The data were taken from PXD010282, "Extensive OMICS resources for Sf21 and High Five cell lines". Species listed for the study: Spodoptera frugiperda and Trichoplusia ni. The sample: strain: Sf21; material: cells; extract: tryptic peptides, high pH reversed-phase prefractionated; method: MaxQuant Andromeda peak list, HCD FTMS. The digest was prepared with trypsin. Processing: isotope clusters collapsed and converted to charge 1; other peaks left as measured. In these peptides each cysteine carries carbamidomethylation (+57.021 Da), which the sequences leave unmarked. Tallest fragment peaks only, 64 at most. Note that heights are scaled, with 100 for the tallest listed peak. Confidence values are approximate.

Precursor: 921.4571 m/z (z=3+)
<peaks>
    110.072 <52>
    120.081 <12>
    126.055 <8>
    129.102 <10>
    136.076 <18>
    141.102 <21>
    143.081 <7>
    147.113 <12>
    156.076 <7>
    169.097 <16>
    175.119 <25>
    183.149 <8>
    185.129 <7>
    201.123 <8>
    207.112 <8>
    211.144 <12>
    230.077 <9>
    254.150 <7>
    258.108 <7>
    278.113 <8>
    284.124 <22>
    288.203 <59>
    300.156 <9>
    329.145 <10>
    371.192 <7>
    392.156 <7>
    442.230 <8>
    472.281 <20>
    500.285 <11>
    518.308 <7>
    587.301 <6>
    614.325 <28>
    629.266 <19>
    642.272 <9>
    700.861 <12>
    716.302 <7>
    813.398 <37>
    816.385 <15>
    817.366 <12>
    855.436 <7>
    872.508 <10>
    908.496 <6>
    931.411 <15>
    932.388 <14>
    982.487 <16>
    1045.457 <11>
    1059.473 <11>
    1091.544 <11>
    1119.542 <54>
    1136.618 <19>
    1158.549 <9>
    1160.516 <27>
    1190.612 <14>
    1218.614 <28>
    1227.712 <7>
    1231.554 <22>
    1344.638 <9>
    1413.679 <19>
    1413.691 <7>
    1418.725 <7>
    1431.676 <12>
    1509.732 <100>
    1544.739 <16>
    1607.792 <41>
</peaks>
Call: PADTQELVQHVLSLATQDSDNPDLR, high, 99%
Modifications: none | Precursor mass error: -0.9 ppm | Bond coverage: 17 of 24 | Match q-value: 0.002 | Measured neutral mass: 2761.349 Da
Fragment matches:
- y2+, 288.203
- b10+, 1119.542
- immonium H, 110.072
- b11+, 1218.614
- y5+, 614.325
- y10+, 1160.516
- y1+, 175.119
- y11+, 1231.554
- b3+, 284.124
- a2+, 141.102
- b9+, 982.487
- b2+, 169.097
- y7+, 816.385
- y8+, 931.411
- a11+, 1190.612
- b13-H2O++, 700.861
- y13+, 1431.676
- y9+, 1059.473
- y4+, 500.285
- a10+, 1091.544
- y12+, 1344.638
- int(DN), 230.077
- b6+, 642.272
- int(LS), 201.123
- b13+, 1418.725
- int(QE), 258.108
- int(QEL), 371.192
- int(LA), 185.129